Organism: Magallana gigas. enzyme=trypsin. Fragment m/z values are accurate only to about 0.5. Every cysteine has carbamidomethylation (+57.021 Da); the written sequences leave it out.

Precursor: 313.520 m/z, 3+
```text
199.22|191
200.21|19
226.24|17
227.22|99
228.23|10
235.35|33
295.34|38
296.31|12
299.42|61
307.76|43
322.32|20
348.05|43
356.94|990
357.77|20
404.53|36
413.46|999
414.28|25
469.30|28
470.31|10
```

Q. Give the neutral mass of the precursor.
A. Mass (neutral) 937.538 Da, computed as (m/z − 1.00728) × 3.

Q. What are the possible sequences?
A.
- LLDKFFR | 0.99

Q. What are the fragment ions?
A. {"y3": 469.30, "y4^2+": 299.42, "y5^2+": 356.94, "y6^2+": 413.46, "b2": 227.22, "a2": 199.22, "precursor-H2O^3+": 307.76}

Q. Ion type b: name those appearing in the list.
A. b2.